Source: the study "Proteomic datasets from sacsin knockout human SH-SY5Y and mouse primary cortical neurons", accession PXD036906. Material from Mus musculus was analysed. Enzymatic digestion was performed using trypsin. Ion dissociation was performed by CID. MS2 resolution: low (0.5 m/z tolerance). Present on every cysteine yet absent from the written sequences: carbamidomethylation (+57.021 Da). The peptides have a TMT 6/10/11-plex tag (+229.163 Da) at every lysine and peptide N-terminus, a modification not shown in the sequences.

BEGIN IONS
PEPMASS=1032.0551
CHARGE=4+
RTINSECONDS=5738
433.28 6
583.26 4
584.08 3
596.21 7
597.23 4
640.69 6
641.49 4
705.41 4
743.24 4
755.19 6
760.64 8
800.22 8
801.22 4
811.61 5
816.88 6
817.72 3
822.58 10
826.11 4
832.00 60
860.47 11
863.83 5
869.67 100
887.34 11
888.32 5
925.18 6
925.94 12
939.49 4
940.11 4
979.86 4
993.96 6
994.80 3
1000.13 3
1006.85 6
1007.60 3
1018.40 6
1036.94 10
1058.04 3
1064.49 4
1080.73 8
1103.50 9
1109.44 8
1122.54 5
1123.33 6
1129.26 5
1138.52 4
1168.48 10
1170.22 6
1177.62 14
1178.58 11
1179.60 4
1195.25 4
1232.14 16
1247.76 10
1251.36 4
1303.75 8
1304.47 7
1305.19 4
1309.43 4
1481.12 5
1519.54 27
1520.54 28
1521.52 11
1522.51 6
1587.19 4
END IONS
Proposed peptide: GLKPVPDDEVIDLYGGTQHIPLYQMSGFYGK (near certain)
Mods: only the fixed ones | Theoretical neutral mass: 4124.1901 Da | Share of listed intensity explained: 55% | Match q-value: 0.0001 | Protein: 5'-nucleotidase domain containing 2 (Nt5dc2, A0A2I3BR81) | Protein's organism: Mus musculus | Order not fixed by the main ion series: G1-D7, E9-D12, Y14-H19, P21-L22, Y23-Q24, G30-K31
Peak labels: [(433.28, "y2"), (583.26, "b7(2+)"), (596.21, "y3"), (597.23, "y3 M+1"), (640.69, "b8(2+)"), (743.24, "y4"), (760.64, "y11(2+)"), (800.22, "y5"), (801.22, "y5 M+1"), (816.88, "y12(2+)"), (832.00, "b19(3+)"), (869.67, "b20(3+)"), (887.34, "y6"), (888.32, "y6 M+1"), (925.94, "b13(2+)"), (1018.40, "y7"), (1138.52, "y18(2+)"), (1195.25, "y19(2+)"), (1303.75, "b20(2+)"), (1309.43, "y9"), (1519.54, "y11"), (1520.54, "y11 M+1")]